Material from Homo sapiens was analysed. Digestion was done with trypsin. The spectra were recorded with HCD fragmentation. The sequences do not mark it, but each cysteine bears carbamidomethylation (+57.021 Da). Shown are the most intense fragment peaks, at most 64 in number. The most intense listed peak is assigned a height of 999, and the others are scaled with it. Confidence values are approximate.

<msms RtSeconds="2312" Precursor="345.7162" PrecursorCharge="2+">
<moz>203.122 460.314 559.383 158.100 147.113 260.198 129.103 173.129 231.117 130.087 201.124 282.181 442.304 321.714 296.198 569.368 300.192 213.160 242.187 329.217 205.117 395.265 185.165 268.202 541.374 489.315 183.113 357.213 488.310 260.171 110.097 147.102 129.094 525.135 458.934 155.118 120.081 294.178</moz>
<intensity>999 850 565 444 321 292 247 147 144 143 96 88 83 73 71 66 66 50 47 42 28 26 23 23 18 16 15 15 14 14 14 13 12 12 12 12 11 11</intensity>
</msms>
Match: MVISLK, favoured; alternatively MVLSLK, outside chance
Peak assignments under the best match: 129.103 y1-H2O, 130.087 y1-NH3, 147.113 y1, 173.129 internal-IS-CO, 183.113 internal-IS-H2O, 185.165 internal-VI-CO, 201.124 internal-IS, 203.122 a2, 213.160 internal-VI, 231.117 b2, 242.187 y2-H2O, 260.198 y2, 282.181 internal-VIS-H2O, 300.192 internal-VIS, 329.217 y3-H2O, 442.304 y4-H2O, 460.314 y4, 541.374 y5-H2O, 559.383 y5